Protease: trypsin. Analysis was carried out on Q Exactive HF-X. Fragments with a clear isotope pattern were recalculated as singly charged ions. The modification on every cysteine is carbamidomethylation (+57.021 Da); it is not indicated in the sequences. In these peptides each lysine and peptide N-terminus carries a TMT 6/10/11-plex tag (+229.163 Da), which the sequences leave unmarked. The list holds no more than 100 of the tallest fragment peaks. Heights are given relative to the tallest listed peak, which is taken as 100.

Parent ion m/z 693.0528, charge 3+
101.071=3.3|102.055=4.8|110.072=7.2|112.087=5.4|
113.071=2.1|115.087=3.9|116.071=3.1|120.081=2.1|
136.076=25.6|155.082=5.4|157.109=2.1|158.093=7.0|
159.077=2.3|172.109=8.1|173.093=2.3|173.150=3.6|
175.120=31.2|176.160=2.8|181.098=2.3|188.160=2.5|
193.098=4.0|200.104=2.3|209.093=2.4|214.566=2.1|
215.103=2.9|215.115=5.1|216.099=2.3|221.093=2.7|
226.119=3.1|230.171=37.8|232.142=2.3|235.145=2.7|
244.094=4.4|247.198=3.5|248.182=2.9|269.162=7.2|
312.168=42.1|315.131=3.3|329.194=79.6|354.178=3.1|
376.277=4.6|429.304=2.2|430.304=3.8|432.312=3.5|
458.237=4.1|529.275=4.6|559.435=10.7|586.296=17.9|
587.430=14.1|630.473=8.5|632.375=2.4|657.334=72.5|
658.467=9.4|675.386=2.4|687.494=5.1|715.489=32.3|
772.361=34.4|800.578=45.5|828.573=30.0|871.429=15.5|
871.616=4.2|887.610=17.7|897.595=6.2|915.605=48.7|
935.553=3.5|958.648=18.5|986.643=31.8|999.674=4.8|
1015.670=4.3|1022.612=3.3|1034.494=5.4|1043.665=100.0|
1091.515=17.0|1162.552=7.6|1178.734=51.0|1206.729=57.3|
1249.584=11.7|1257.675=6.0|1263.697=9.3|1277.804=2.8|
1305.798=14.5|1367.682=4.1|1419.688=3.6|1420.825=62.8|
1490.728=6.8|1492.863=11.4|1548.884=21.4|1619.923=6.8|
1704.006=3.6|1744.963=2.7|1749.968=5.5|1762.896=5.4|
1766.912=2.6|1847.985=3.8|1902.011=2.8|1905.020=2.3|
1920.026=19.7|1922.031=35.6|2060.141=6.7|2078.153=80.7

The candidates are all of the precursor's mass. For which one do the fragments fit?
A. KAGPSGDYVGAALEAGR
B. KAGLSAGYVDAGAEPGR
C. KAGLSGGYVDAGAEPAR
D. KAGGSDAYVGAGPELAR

KAGLSAGYVDAGAEPGR, option B.

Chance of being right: 0.99
Peak annotations:
102.06 imm. E
112.09 imm. R-NH3
136.08 imm. Y
155.08 internal-PG
157.11 y1-H2O
158.09 y1-NH3
159.08 internal-SA
175.12 y1
193.10 internal-GY-CO
200.10 internal-AGA
215.10 internal-VD
215.12 y2-NH3
216.10 internal-SAG
221.09 internal-GY
230.17 cleaved tag
232.14 y2
244.09 internal-DAG
312.17 y3-NH3
315.13 internal-DAGA
329.19 y3
458.24 y4
529.28 y5
559.44 a1
586.30 y6
587.43 b1
630.47 a2
657.33 y7
658.47 b2
687.49 a3
715.49 b3
772.36 y8
800.58 a4
828.57 b4
871.43 y9
887.61 a5
897.60 b5-H2O
915.61 b5
958.65 a6
986.64 b6
1015.67 a7
1034.49 y10
1043.67 b7
1091.52 y11
1162.55 y12
1178.73 a8
1206.73 b8
1249.58 y13
1277.80 a9
1305.80 b9
1419.69 y15
1420.83 b10
1490.73 y16
1548.88 b12
1619.92 b13